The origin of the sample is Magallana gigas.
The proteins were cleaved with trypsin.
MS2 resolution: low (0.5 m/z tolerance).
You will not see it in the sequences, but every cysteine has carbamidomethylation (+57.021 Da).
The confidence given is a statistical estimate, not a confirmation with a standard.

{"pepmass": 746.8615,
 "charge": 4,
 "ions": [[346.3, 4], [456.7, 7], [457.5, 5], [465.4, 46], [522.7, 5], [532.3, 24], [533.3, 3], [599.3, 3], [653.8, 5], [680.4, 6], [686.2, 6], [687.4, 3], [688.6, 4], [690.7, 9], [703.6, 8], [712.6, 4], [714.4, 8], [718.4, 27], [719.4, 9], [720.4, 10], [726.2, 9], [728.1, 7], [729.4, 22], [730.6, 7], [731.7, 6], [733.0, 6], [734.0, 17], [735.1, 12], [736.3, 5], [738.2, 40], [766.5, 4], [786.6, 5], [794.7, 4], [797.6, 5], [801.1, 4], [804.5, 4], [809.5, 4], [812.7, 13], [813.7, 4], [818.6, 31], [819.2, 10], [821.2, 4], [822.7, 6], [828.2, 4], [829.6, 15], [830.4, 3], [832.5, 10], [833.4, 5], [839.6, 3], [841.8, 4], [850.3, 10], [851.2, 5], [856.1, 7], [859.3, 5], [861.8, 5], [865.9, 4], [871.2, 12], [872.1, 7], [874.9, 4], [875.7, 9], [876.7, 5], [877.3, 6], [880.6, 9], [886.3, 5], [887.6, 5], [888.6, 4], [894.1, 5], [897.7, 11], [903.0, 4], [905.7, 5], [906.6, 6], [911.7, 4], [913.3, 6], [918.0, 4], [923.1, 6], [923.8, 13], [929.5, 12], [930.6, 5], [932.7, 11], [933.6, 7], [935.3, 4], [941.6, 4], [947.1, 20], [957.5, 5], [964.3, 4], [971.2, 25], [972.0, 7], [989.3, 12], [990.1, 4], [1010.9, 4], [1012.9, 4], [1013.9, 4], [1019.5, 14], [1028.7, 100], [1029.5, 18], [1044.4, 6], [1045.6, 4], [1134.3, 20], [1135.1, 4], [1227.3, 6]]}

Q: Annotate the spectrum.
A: y3 (346.3), y4 (532.3), y5 (718.4), y6 (832.5), y7 (929.5), y7²⁺ (465.4), y8 (1044.4), b7 (729.4), b13²⁺ (690.7), b18²⁺ (971.2), b19²⁺ (1028.7), b21²⁺ (1134.3), b22³⁺ (818.6), b23³⁺ (880.6), b25³⁺ (947.1), b17-H2O²⁺ (897.7), b19-H2O²⁺ (1019.5), y4 isotope (533.3), y5 isotope (719.4), b7 isotope (730.6), y6 isotope (833.4), y7 isotope (930.6), y8 isotope (1045.6)

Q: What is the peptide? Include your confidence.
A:
1. DAGLPFKDGDILHIMSTEDPNWWQAK - 0.99